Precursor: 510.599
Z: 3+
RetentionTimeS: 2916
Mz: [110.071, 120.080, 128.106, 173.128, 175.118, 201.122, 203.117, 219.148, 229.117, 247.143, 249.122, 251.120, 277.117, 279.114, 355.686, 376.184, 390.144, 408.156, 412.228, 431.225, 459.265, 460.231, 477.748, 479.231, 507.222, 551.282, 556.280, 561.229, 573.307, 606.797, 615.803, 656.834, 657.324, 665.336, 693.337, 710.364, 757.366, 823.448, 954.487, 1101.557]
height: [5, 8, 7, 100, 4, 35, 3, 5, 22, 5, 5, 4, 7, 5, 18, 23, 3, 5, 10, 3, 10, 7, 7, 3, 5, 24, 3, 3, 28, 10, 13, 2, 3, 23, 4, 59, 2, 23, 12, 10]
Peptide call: SIVEFMIHNGNLR
P(correct): 99%
Calculated monoisotopic mass: 1528.7820 Da
Cleavages seen: 9 of 12
Neutral mass: 1528.775 Da
Order taken from the database: S1-I2, G10-L12
What each peak is:
175.118 y(1)
459.265 y(4)
573.307 y(5)
710.364 y(6)
355.686 y(6)^2
823.448 y(7)
412.228 y(7)^2
954.487 y(8)
477.748 y(8)^2
1101.557 y(9)
551.282 y(9)^2
615.803 y(10)^2
665.336 y(11)^2
201.122 b(2)
556.280 y(5)-NH3
693.337 y(6)-NH3
606.797 y(10)-H2O^2
173.128 a(2)
229.117 int VE
249.122 int EF-CO
251.120 int FM-CO
277.117 int EF
279.114 int FM
376.184 int VEF
390.144 int EFM-H2O
408.156 int EFM
507.222 int VEFM
110.071 immonium H
120.080 immonium F

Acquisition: In terms of species, the sample is from Homo sapiens. Dissociation method: HCD.